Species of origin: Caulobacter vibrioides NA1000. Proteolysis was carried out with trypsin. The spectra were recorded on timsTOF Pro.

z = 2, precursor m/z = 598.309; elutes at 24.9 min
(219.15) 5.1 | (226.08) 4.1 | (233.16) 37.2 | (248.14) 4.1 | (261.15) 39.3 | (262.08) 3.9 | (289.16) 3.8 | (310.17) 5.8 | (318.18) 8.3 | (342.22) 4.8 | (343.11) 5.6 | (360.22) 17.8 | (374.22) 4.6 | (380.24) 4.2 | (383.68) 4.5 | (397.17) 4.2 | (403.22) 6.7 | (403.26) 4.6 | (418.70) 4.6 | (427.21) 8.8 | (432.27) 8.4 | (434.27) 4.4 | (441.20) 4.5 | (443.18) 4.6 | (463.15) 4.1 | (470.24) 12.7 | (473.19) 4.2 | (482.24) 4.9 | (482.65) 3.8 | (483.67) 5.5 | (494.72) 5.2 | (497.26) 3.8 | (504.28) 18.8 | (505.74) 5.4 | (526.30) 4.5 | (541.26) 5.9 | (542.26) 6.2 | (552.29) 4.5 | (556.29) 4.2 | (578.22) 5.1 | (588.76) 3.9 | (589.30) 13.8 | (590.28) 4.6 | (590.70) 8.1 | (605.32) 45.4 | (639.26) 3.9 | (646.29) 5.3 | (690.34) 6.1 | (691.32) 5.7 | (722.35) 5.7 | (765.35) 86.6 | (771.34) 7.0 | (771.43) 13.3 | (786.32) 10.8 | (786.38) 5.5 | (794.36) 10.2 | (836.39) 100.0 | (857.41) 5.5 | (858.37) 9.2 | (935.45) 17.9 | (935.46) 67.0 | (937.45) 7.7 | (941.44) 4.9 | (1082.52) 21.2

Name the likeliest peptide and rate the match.
1) LFVAC(+57.02)TTGAGAK | 0.99

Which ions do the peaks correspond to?
| m/z | ion |
|---|---|
| 233.16 | a2 |
| 261.15 | b2 |
| 262.08 | int. C(+57.02)T |
| 342.22 | b3-H2O |
| 360.22 | b3 |
| 403.22 | y5 |
| 418.70 | y9++ |
| 504.28 | y6 |
| 589.30 | precursor-H2O++ |
| 605.32 | y7 |
| 765.35 | y8 |
| 836.39 | y9 |
| 935.46 | y10 |
| 1082.52 | y11 |

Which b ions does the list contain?
b2 and b3.

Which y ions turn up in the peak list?
y5, y6, y7, y8, y9, y10 and y11.